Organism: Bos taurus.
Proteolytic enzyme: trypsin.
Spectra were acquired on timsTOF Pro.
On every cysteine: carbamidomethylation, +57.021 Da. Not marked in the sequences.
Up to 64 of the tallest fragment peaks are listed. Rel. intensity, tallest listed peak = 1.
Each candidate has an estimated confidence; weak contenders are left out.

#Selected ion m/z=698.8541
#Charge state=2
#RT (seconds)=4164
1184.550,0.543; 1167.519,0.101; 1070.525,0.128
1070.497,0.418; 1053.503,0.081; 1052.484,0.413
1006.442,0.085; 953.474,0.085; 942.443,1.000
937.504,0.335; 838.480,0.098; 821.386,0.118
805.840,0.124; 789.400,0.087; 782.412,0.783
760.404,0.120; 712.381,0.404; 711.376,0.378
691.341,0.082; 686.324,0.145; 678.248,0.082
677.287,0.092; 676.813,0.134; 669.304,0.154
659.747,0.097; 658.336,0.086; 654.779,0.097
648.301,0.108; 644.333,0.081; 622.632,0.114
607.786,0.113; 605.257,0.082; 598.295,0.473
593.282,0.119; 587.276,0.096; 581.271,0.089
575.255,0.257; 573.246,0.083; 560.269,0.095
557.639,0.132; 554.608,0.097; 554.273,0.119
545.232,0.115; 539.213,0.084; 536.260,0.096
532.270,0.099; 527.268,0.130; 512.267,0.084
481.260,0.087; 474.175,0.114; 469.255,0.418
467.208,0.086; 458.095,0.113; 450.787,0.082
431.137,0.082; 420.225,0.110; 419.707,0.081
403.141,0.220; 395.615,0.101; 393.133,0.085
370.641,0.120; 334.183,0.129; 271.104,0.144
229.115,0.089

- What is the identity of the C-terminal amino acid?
  Arginine, R.

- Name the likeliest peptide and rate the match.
  #1 LVNQCALEFFR | almost certain

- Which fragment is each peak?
  y3 = 469.26 | int(NQCA) = 474.18 | y4-NH3 = 581.27 | y4 = 598.30 | b6-NH3 = 669.30 | b6 = 686.32 | y5 = 711.38 | y6 = 782.41 | y7 = 942.44 | y8-H2O = 1052.48 | y8 = 1070.50 | y9-NH3 = 1167.52 | y9 = 1184.55

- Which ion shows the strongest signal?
  At m/z 942.443: y7, corresponding to the last 7 residues (CALEFFR), charge 1+.

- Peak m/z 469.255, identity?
  The ion y3 gives the peak at m/z 469.255; it corresponds to the last 3 residues (FFR), charge 1+.

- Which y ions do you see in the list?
  y3, y4, y5, y6, y7, y8 and y9.

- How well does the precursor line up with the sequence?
  Theory gives m/z 698.8557; the error is then -2.3 ppm.